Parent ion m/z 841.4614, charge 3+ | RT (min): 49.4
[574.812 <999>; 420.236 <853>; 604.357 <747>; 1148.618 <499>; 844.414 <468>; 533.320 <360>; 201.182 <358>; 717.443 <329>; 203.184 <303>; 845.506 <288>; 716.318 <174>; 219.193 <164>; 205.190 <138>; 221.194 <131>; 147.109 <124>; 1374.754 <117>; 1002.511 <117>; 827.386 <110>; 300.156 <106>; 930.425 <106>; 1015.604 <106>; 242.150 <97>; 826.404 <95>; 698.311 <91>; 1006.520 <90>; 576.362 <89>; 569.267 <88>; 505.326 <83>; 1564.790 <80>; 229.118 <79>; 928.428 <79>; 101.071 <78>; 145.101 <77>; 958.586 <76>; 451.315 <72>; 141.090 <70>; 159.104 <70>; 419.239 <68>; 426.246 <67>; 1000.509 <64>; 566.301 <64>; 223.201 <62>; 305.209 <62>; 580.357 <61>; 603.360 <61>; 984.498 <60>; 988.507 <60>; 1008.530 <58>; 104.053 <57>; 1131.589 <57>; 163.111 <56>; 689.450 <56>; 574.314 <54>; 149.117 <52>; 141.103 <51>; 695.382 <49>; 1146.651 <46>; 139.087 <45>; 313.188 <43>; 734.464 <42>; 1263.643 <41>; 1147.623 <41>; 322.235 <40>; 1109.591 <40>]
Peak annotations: {"451.315": "y1+ +K(+304.21)", "580.357": "y2+ +E", "695.382": "y3+ +D", "426.246": "y4++ +R", "1148.618": "y7+ +PAE", "574.812": "y7++", "1263.643": "y8+ +D", "1564.790": "y11+ +GML", "420.236": "b1+ +(+304.21)-D", "533.320": "b2+ +L", "604.357": "b3+ +A", "717.443": "b4+ +I", "845.506": "b5+ +Q", "958.586": "b6+ +L", "1015.604": "b7+ +G", "1146.651": "b8+ +M", "1374.754": "b10+ +LD", "1131.589": "y7-NH3+", "566.301": "y7-NH3++", "505.326": "a2+", "576.362": "a3+", "689.450": "a4+", "229.118": "internal LD", "242.150": "internal IQ", "313.188": "internal AIQ", "569.267": "internal PAERD", "698.311": "internal PAERDE", "101.071": "Q immonium", "104.053": "M immonium", "305.209": "tag ion"}
Proposed peptides:
#1 (+304.21)-DLAIQLGMLDPAERDEK(+304.21) (99%)
PTMs: an iTRAQ 8-plex tag on the N-terminus and an iTRAQ 8-plex tag on K17
Chemical formula: C95[13C]14H184N28[15N]2O35S
Theoretical neutral mass: 2521.3671 Da
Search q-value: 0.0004
Measured neutral mass: 2521.362 Da

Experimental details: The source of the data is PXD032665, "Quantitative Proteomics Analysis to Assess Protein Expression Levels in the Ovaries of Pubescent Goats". The origin of the sample is Capra hircus. Sample details: strain: Anhui white goat; material: ovary; itraq mix: prepubertal and pubertal ovaries. Enzymatic digestion was performed using trypsin. Note that the instrument was Q Exactive HF.